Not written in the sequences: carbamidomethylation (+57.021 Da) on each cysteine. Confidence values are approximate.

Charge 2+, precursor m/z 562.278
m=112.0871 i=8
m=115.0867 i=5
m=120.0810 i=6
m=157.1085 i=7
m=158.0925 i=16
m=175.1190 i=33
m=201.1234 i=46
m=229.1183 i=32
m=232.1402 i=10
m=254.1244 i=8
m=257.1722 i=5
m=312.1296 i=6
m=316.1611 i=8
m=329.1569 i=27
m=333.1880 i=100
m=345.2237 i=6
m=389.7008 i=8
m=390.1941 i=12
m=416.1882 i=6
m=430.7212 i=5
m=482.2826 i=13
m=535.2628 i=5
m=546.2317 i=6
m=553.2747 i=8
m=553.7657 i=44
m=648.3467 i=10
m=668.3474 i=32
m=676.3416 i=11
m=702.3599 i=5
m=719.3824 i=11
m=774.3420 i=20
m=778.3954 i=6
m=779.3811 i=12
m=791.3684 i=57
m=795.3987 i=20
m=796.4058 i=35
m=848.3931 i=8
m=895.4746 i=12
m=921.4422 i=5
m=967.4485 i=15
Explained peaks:
m/z 175.12: y1
m/z 333.19: y3
m/z 795.40: y7
m/z 967.45: y9
m/z 329.16: b3
m/z 416.19: b4
m/z 676.34: b6
m/z 791.37: b7
m/z 848.39: b8
m/z 157.11: y1-H2O
m/z 158.09: y1-NH3
m/z 316.16: y3-NH3
m/z 312.13: b3-NH3
m/z 546.23: b5-NH3
m/z 774.34: b7-NH3
m/z 648.35: a6
m/z 553.27: parent-H2O++
m/z 553.77: parent-NH3++
m/z 112.09: imm. R-NH3
m/z 120.08: imm. F
Putative peptide: RGDSFLDGTR, 0.99
Theoretical neutral mass: 1122.5418 Da
Explained intensity: 60%
Observed mass: 1122.541 Da
Another precursor seems to contribute: DLVQGEHLGR, charge 2, m/z 562.30; its peaks: b2 229.12, y2 232.14, y3 345.22, y4 482.28, y6 668.35, y7 796.41, y8 895.47

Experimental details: The experiment used HCD for fragmentation. Origin: chemical peptide synthesis.